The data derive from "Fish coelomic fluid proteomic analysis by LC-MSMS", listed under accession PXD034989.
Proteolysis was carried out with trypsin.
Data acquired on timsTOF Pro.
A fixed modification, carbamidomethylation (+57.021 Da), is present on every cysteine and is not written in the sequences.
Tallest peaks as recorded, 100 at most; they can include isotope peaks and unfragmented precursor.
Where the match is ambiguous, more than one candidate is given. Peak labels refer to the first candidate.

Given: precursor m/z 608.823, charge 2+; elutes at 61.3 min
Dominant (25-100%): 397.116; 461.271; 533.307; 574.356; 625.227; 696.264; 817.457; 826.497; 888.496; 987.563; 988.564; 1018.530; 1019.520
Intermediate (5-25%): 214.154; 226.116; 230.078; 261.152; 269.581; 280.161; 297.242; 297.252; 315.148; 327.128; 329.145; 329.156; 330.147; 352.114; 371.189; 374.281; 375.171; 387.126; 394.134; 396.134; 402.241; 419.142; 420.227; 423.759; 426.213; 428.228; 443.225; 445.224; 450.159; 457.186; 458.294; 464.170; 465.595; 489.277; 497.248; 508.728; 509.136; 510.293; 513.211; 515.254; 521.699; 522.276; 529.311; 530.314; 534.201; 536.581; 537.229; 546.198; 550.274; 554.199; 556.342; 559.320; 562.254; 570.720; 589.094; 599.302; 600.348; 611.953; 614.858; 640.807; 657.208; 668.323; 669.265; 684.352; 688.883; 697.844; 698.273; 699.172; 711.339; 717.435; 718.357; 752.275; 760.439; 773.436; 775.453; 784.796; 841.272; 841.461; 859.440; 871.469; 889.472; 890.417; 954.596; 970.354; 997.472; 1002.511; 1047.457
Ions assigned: y7+ = 817.457, y8+ = 888.496, y5+ = 574.356, y9+ = 987.563, y4+ = 461.271, y9+ isotope = 988.564, y6+ = 760.439, b2+ = 230.078, y5-H2O+ = 556.342, internal AGWL = 428.228, y2+ = 261.152, y8-NH3+ = 871.469, b3+ = 329.145
Proposed peptide: NDVAGWLSINK (0.99)
Modifications: none | Elemental formula: C54H85N15O17 | Monoisotopic mass: 1215.6248 Da | Explained intensity: 26% | Cleavages seen: 7 of 10 | Neutral mass: 1215.631 Da